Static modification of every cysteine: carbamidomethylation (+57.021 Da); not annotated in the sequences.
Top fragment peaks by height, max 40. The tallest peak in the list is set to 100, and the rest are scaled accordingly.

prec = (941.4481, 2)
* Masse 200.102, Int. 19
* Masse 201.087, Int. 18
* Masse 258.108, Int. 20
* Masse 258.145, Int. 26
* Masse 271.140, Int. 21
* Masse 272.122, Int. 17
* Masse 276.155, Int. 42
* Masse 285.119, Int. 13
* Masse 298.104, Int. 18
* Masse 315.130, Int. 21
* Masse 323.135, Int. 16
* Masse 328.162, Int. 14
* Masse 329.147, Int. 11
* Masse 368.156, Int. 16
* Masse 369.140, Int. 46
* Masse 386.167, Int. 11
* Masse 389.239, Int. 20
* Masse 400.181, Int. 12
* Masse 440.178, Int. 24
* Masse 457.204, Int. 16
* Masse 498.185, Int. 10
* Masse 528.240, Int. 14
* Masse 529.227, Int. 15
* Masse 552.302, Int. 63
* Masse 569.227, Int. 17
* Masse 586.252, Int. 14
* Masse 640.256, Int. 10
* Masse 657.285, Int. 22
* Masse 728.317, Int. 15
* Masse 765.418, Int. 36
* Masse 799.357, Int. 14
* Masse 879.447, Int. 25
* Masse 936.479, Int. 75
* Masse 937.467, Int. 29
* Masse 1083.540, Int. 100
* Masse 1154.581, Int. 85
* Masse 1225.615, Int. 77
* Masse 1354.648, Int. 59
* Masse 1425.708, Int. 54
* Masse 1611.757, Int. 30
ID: QQAEAEGLDRIFTEAGF
How sure: 0.60
Measured neutral mass: 1880.882 Da
Fragment ions: [(1225.62, "y11"), (1354.65, "y12"), (1425.71, "y13"), (328.16, "b3"), (457.20, "b4"), (528.24, "b5"), (657.29, "b6"), (440.18, "b4-17"), (640.26, "b6-17"), (258.11, "internal AEG"), (272.12, "internal AEA"), (329.15, "internal QAE"), (400.18, "internal QAEA")]

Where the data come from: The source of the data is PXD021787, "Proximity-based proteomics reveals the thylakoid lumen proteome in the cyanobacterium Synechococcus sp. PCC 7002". The study covers Synechococcus sp. and Picosynechococcus sp. PCC 7002. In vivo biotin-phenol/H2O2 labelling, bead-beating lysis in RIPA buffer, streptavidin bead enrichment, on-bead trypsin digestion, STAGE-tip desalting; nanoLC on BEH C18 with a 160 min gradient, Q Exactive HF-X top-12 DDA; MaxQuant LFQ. Sample details: strain: PCC 7002; material: cells; medium: A+ medium, 37 °C, continuous light; treatment: biotin-phenol 2.5 mM 30 min then H2O2 10 mM 1 min (APEX2 labelling); extract: streptavidin enrichment of biotinylated proteins, on-bead trypsin digest. enzyme=trypsin. MS instrument: Q Exactive HF-X. Note that fragments of known charge are reported as if singly charged.